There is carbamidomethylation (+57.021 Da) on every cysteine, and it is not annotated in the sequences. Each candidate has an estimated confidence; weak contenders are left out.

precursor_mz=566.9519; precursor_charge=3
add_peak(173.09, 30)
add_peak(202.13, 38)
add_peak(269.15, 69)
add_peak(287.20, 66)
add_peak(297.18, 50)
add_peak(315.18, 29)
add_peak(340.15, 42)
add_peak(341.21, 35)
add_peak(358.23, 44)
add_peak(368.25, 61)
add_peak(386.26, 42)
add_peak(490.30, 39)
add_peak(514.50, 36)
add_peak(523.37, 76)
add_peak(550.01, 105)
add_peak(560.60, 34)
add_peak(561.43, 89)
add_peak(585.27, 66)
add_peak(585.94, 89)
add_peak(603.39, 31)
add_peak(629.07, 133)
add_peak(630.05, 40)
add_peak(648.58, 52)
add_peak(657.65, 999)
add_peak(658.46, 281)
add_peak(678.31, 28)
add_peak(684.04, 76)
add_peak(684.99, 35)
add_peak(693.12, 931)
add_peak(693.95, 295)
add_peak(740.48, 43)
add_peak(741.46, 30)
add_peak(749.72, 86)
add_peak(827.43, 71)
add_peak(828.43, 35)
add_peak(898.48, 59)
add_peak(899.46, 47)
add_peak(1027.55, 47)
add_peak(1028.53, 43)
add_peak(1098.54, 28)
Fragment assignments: 490.30 (y4), 603.39 (y5), 827.43 (y7), 898.48 (y8), 1027.55 (y9), 514.50 (y9++), 1098.54 (y10), 550.01 (y10++), 629.07 (y12++), 657.65 (y13++), 693.12 (y14++), 749.72 (y15++), 202.13 (b3), 315.18 (b4), 386.26 (b5), 297.18 (b4-H2O), 368.25 (b5-H2O), 287.20 (a4), 358.23 (a5), 828.43 (y7 isotope)
Potential peptides:
- GGSLAGSAAEASHLVTDR: 0.99
PTMs: none; Error: +0.3 ppm; Share of listed intensity explained: 66%; Bonds covered: 10 of 17; Species: Homo sapiens; Precursor neutral mass: 1697.834 Da; Specificity: one end was not made by the enzyme; Stretches of unproven order: G1-S3, S7-A8, S12-H13, V15-R18

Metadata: Organism of origin: Homo sapiens. Conditions of this sample: strain: HEK293 Flp-In T-REx; material: centrosome-nucleus complexes; extract: streptavidin pull-down (BioID). Protease for the digest: trypsin. Tandem mass spectra were obtained on Orbitrap Fusion by means of CID fragmentation. Fragment tolerance: 0.5 m/z.